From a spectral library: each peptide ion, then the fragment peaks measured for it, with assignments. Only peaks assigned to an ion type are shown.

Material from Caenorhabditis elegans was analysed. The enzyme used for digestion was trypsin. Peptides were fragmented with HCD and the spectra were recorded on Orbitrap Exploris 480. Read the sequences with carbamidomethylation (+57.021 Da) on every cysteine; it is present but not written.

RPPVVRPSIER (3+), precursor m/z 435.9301
157.108	33	y1-H2O+
158.092	6	y1-NH3+
175.118	58	y1+
254.160	4	b2+
301.166	12	y5++
344.715	5	b6-NH3++
353.227	32	b6++
370.704	4	y6-NH3++
383.894	10	y10+++
384.230	11	y10+++ isotope
429.925	13	precursor-H2O+++
430.254	69	precursor-NH3+++
450.279	18	b4+
501.811	11	b9++
504.274	6	y4+
526.811	33	y9++
549.348	11	b5+
566.331	31	b10++
575.337	100	y10++
601.327	53	y5+
688.424	5	b6-NH3+
740.403	4	y6-NH3+
Match confidence: 99%

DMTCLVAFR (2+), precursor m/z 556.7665
120.080	32	Imm-F
175.118	47	y1+
219.079	100	a2+
247.073	42	b2+
322.188	14	y2+
330.112	8	b3-H2O+
348.123	8	b3+
383.207	6	y6++
393.222	46	y3+
433.730	8	y7++
490.245	9	y8-H2O++
492.291	78	y4+
547.763	9	precursor-H2O++
605.374	82	y5+
765.402	90	y6+
866.450	93	y7+
Match confidence: 99%

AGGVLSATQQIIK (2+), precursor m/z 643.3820
129.066	5	b2+
129.102	29	y1-H2O+
130.086	4	y1-NH3+
147.112	12	y1+
157.096	4	internal GV
185.165	9	internal VL-CO
186.086	27	b3+
201.122	5	internal LS
213.159	4	internal VL
214.119	8	internal GGV
257.159	72	a4+
260.195	6	y2+
285.154	45	b4+
327.201	6	internal GGVL
358.169	4	internal TQQ
370.245	16	a5+
373.281	5	y3+
398.237	8	b5+
467.258	4	b6-H2O+
471.254	4	internal TQQI
485.270	3	b6+
501.336	6	y4+
730.440	20	y6+
801.479	29	y7+
870.492	8	y8-H2O+
888.509	100	y8+
983.586	5	y9-H2O+
984.581	5	y9-H2O+ isotope
1001.593	71	y9+
Match confidence: 90%

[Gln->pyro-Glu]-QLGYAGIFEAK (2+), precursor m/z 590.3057
120.081	20	Imm-F
129.102	10	y1-H2O+
136.075	100	Imm-Y
143.117	9	internal LG-CO
147.113	11	y1+
171.113	7	internal LG
197.128	8	a2+
218.149	18	y2+
225.123	5	b2+
277.118	5	internal FE
347.191	7	y3+
417.210	30	a4+
445.207	11	b4+
494.254	13	y4+
573.269	8	b6+
664.362	43	y6+
735.401	37	y7+
Match confidence: 99%

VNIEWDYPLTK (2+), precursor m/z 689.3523
129.102	21	y1-H2O+
130.085	17	y1-NH3+
136.075	22	Imm-Y
147.111	24	y1+
214.117	100	b2+
458.295	35	y4+
621.359	35	y5+
922.467	37	y7+
1051.510	47	y8+
1164.590	33	y9+
Match confidence: 90%